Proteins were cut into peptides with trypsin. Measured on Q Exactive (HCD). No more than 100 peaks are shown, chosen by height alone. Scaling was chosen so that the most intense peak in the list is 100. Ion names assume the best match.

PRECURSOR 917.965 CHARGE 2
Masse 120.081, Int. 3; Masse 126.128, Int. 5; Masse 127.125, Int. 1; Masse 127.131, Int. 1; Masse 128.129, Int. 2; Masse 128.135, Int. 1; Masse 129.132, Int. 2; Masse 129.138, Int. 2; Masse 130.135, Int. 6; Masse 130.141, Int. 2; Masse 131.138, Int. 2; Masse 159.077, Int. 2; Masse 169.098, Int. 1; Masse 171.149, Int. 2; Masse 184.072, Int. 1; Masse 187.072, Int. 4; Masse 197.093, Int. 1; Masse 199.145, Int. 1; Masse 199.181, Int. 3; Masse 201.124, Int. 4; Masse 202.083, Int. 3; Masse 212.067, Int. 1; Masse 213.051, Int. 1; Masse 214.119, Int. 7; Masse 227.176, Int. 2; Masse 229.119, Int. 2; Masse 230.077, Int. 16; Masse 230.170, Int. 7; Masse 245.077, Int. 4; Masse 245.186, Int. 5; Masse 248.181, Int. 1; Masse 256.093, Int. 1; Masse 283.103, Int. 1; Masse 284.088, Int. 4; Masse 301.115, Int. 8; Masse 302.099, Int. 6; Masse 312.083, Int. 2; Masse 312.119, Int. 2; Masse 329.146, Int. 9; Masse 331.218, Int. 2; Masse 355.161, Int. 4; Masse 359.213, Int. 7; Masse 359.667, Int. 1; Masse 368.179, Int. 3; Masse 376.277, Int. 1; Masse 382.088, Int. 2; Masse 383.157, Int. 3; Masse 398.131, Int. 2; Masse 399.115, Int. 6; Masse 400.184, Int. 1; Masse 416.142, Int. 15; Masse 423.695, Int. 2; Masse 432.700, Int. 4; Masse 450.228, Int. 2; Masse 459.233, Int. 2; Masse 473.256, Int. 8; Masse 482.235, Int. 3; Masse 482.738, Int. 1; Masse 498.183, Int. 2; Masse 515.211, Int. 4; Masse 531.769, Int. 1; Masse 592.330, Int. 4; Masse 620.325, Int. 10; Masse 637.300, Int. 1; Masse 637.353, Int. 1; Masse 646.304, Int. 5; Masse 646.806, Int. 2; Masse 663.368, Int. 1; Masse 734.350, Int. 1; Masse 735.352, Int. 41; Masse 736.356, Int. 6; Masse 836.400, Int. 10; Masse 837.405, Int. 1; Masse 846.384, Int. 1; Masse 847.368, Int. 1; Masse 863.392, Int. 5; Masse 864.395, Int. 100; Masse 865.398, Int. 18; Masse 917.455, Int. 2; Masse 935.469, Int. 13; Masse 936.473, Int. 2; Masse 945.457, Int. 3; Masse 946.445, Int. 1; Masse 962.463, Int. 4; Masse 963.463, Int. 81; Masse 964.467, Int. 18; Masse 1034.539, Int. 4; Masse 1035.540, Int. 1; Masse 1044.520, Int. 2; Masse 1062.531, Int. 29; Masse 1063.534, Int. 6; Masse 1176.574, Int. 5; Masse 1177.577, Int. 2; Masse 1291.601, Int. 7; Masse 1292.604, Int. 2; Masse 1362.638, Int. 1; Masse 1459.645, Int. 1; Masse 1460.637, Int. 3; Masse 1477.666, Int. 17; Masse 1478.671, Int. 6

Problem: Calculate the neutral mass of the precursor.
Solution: 1833.915 Da, where the mass equals 2 times (m/z − 1.00728).

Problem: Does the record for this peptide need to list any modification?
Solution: Yes. Present: a TMT 6/10/11-plex tag on the N-terminus.

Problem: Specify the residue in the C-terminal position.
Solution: Leucine or isoleucine, symbol L/I.

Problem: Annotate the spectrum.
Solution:
245.186  y2 +IL
359.213  b1 +[+229.1629]-E
473.256  b2 +N
620.325  b3 +F
735.352  b4 +D
864.395  b5 +E
963.463  b6 +V
1062.531  b7 +V
1176.574  b8 +N
1291.601  b9 +D
1362.638  b10 +A
1477.666  b11 +D
227.176  y2-H2O
846.384  b5-H2O
847.368  b5-NH3
945.457  b6-H2O
946.445  b6-NH3
1044.520  b7-H2O
1459.645  b11-H2O
1460.637  b11-NH3
331.218  a1
592.330  a3
836.400  a5
935.469  a6
1034.539  a7
159.077  internal DA-CO
171.149  internal VV-CO
187.072  internal DA
199.145  internal VV
201.124  internal EV-CO
202.083  internal ND-CO
214.119  internal VN
229.119  internal EV
230.077  internal ND
245.077  internal DE
301.115  internal NDA
302.099  internal DAD
329.146  internal VND
400.184  internal VNDA
416.142  internal NDAD
120.081  immonium F
230.170  whole tag
126.128  reporter ion
127.125  reporter ion
127.131  reporter ion
128.129  reporter ion
128.135  reporter ion
129.132  reporter ion
129.138  reporter ion
130.135  reporter ion
130.141  reporter ion
131.138  reporter ion
736.356  b4 isotope
837.405  a5 isotope
865.398  b5 isotope
936.473  a6 isotope
964.467  b6 isotope
1035.540  a7 isotope
1063.534  b7 isotope
1177.577  b8 isotope
1292.604  b9 isotope
1478.671  b11 isotope

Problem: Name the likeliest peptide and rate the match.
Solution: [+229.1629]-ENFDEVVNDADIIL 0.99

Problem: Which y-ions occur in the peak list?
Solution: y2.

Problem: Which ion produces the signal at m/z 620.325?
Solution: m/z 620.325 corresponds to b3, i.e. the first 3 residues (ENF), charge 1+.

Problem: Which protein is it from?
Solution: Protein disulfide-isomerase A4 (PDIA4, P13667), residues 185 to 198.

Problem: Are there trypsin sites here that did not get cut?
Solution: No missed cleavages.